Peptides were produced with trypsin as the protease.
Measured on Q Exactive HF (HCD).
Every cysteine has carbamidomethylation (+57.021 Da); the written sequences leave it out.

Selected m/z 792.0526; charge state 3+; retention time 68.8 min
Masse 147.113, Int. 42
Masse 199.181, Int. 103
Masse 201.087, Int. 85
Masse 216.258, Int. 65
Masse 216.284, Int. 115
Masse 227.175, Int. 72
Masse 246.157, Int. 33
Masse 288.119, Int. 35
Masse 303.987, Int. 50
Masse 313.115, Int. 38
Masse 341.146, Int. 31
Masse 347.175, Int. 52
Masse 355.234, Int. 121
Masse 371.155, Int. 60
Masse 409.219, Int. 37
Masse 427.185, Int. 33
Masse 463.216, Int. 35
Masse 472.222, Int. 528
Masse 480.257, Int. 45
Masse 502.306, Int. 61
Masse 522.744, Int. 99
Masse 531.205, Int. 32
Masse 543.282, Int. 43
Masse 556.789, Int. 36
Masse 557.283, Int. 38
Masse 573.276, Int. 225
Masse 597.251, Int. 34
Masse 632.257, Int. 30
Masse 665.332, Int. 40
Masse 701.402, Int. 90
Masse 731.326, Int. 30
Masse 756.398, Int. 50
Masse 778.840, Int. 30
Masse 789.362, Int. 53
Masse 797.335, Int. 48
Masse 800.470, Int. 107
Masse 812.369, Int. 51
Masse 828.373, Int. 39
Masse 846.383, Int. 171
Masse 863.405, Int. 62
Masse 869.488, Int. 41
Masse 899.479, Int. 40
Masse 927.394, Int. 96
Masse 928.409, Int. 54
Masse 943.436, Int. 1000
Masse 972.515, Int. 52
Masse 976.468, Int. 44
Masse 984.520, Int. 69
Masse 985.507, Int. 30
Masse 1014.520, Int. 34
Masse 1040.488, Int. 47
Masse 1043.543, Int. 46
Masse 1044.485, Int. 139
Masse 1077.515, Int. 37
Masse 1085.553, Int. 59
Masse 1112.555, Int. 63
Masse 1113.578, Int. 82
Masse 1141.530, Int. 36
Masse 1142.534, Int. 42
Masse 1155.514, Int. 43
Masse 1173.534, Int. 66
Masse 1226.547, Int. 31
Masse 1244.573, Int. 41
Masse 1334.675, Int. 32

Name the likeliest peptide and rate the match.
LLQFAQVGDASAETPGSEPEAEK, probability 0.99

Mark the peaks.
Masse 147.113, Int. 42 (y1+)
Masse 199.181, Int. 103 (a2+)
Masse 201.087, Int. 85 (internal AE)
Masse 216.258, Int. 65 (none)
Masse 216.284, Int. 115 (none)
Masse 227.175, Int. 72 (b2+)
Masse 246.157, Int. 33 (none)
Masse 288.119, Int. 35 (internal SAE)
Masse 303.987, Int. 50 (none)
Masse 313.115, Int. 38 (none)
Masse 341.146, Int. 31 (none)
Masse 347.175, Int. 52 (none)
Masse 355.234, Int. 121 (b3+)
Masse 371.155, Int. 60 (internal PGSE)
Masse 409.219, Int. 37 (none)
Masse 427.185, Int. 33 (internal EPEA)
Masse 463.216, Int. 35 (y9-H2O++)
Masse 472.222, Int. 528 (y9++)
Masse 480.257, Int. 45 (none)
Masse 502.306, Int. 61 (b4+)
Masse 522.744, Int. 99 (y10++)
Masse 531.205, Int. 32 (none)
Masse 543.282, Int. 43 (none)
Masse 556.789, Int. 36 (none)
Masse 557.283, Int. 38 (none)
Masse 573.276, Int. 225 (none)
Masse 597.251, Int. 34 (internal PGSEPE)
Masse 632.257, Int. 30 (none)
Masse 665.332, Int. 40 (none)
Masse 701.402, Int. 90 (b6+)
Masse 731.326, Int. 30 (none)
Masse 756.398, Int. 50 (none)
Masse 778.840, Int. 30 (y16-H2O++)
Masse 789.362, Int. 53 (y7+)
Masse 797.335, Int. 48 (none)
Masse 800.470, Int. 107 (b7+)
Masse 812.369, Int. 51 (none)
Masse 828.373, Int. 39 (y8-H2O+)
Masse 846.383, Int. 171 (y8+)
Masse 863.405, Int. 62 (none)
Masse 869.488, Int. 41 (none)
Masse 899.479, Int. 40 (none)
Masse 927.394, Int. 96 (none)
Masse 928.409, Int. 54 (y19-NH3++)
Masse 943.436, Int. 1000 (y9+)
Masse 972.515, Int. 52 (b9+)
Masse 976.468, Int. 44 (none)
Masse 984.520, Int. 69 (none)
Masse 985.507, Int. 30 (none)
Masse 1014.520, Int. 34 (none)
Masse 1040.488, Int. 47 (none)
Masse 1043.543, Int. 46 (b10+)
Masse 1044.485, Int. 139 (y10+)
Masse 1077.515, Int. 37 (none)
Masse 1085.553, Int. 59 (none)
Masse 1112.555, Int. 63 (none)
Masse 1113.578, Int. 82 (none)
Masse 1141.530, Int. 36 (none)
Masse 1142.534, Int. 42 (none)
Masse 1155.514, Int. 43 (y11-H2O+)
Masse 1173.534, Int. 66 (y11+)
Masse 1226.547, Int. 31 (y12-H2O+)
Masse 1244.573, Int. 41 (y12+)
Masse 1334.675, Int. 32 (none)

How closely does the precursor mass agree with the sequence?
With a calculated m/z of 792.0518, the error comes to +1.0 ppm.

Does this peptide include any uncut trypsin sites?
No site was missed.